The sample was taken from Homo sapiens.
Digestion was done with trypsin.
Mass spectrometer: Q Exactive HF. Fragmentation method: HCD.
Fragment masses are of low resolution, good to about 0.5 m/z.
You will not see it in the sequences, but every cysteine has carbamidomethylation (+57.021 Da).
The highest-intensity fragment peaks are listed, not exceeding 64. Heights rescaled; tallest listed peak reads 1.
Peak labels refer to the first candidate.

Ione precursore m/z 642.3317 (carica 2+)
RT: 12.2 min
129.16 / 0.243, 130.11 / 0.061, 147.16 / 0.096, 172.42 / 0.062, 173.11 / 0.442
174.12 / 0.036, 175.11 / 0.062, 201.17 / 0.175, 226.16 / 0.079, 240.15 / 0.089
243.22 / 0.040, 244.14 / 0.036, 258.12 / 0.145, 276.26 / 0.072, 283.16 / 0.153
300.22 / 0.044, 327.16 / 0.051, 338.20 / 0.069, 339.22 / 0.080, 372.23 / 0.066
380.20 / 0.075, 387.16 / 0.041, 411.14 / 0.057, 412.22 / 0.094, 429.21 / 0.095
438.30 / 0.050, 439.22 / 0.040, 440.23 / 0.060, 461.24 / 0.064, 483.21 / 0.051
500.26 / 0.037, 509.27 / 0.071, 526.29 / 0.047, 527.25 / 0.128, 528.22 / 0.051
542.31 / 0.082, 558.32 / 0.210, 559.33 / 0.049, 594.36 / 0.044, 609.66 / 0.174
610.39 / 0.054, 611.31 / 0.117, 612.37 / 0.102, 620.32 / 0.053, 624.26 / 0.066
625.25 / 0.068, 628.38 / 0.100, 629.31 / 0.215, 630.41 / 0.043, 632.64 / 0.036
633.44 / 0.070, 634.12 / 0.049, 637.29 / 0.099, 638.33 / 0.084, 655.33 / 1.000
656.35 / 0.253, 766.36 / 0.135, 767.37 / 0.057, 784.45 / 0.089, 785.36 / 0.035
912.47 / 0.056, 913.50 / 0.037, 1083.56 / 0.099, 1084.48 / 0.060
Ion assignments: 129.16 = y1-18 | 147.16 = y1 | 173.11 = a2 | 201.17 = b2 | 240.15 = b3-18 | 258.12 = b3 | 276.26 = y2 | 372.23 = b4 | 387.16 = y3-17 | 412.22 = b8^2 | 461.24 = y4 | 483.21 = b5-17 | 500.26 = b5 | 542.31 = y10^2 | 558.32 = y5 | 559.33 = y5 isotope | 611.31 = b6-18 | 629.31 = b6 | 630.41 = b6 isotope | 633.44 = p-18^2 | 637.29 = y6-18 | 655.33 = y6 | 656.35 = y6 isotope | 766.36 = y7-18 | 784.45 = y7 | 785.36 = y7 isotope | 912.47 = y8 | 913.50 = y8 isotope | 1083.56 = y10 | 1084.48 = y10 isotope
Top candidate: SLGNKEPPGQEK [0.99]
Mass error: -2.2 ppm | Cleavages seen: 9 of 11 | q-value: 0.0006 | Source protein: Cystine/glutamate transporter (SLC7A11, Q9UPY5) | Protein's organism: Homo sapiens